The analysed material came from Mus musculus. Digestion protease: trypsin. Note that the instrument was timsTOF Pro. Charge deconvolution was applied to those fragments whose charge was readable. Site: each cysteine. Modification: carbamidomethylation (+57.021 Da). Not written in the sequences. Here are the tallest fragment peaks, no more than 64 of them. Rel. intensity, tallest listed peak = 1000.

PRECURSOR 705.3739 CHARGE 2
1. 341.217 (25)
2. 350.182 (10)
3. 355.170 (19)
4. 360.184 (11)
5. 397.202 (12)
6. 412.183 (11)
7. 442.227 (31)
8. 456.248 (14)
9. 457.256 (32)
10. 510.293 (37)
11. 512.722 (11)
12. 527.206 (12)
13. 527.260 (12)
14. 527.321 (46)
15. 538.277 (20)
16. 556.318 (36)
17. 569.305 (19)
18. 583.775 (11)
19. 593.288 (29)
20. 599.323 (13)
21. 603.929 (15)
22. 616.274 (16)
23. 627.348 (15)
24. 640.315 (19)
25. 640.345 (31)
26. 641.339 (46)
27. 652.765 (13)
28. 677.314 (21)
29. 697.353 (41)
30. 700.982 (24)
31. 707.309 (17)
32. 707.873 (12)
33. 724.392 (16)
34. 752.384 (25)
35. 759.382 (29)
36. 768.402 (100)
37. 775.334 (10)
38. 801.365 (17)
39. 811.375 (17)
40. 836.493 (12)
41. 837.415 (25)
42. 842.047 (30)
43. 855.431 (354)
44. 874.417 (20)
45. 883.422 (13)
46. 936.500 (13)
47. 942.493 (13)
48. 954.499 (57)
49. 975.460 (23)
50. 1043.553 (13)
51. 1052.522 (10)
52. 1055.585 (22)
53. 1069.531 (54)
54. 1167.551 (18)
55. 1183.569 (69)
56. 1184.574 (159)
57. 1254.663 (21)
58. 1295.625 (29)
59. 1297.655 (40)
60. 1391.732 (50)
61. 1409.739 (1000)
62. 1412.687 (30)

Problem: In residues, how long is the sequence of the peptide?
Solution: It contains 12 residues.

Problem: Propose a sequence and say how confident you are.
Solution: ILNDVSQAK(hib)AQH
How sure: 90%

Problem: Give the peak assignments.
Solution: b3 341.217 | y3 355.170 | int LNDV 442.227 | b4 456.248 | b5-NH3 538.277 | y4 569.305 | y10-NH3++ 583.775 | y11-NH3++ 640.315 | y5 640.345 | b7-H2O 752.384 | y6 768.402 | y7-H2O 837.415 | y7 855.431 | y8-H2O 936.500 | y8 954.499 | b9 1055.585 | y9 1069.531 | y10 1183.569 | b11 1254.663 | p 1409.739

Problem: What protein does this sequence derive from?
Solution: Peroxisomal carnitine O-octanoyltransferase (Crot, Q9DC50), residues 376 to 387.

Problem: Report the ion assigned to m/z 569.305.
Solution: m/z: 569.305 | Ion: y4 | Description: the last 4 residues (KAQH), charge 1+